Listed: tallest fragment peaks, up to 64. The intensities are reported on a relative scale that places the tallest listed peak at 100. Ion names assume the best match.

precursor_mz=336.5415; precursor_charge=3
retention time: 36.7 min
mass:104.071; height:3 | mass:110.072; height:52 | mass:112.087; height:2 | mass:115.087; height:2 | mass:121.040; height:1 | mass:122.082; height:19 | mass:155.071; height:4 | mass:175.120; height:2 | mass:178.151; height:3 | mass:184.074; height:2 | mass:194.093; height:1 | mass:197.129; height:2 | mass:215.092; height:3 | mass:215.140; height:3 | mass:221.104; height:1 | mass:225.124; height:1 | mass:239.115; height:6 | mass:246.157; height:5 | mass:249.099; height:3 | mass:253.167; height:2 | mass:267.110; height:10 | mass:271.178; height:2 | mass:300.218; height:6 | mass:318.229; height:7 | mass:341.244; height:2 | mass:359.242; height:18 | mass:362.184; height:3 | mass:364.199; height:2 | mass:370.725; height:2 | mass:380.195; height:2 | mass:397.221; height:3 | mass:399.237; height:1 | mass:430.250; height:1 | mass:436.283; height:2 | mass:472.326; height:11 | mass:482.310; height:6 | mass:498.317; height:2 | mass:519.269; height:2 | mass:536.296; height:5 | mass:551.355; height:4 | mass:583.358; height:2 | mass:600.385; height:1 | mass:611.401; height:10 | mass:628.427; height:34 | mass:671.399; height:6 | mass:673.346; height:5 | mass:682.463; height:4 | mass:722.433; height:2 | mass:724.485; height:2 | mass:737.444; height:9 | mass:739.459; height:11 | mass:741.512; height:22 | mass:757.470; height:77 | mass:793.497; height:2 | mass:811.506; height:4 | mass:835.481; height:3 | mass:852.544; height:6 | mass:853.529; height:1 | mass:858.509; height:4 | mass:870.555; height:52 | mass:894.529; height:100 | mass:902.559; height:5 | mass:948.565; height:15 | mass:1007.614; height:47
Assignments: 110.072 [imm. H]; 112.087 [imm. R-NH3]; 239.115 [a2]; 249.099 [b2-H2O]; 267.110 [b2]; 271.178 [y2-NH3]; 359.242 [y3]; 362.184 [b3-H2O]; 380.195 [b3]; 399.237 [internal-ELR]; 430.250 [b7-NH3++]; 472.326 [y4]; 519.269 [b4-NH3]; 536.296 [b4]; 611.401 [y5-NH3]; 628.427 [y5]; 724.485 [y6-NH3]; 741.512 [y6]; 852.544 [y7-H2O]; 853.529 [y7-NH3]; 858.509 [b7-H2O]; 870.555 [y7]; 1007.614 [prec]
Candidates:
1. HELRIARL [95%]
Modified residues: none
Error: -0.9 ppm
Share of listed intensity explained: 47%
Neutral mass: 1006.603 Da
Order not fixed by the main ion series: A6-L8

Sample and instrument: Taxon: Homo sapiens. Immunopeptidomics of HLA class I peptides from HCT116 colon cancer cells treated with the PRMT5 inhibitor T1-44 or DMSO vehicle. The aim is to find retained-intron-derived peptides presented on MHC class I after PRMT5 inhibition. These are peptides measured without any protease digest. Spectra were acquired on Orbitrap Fusion Lumos.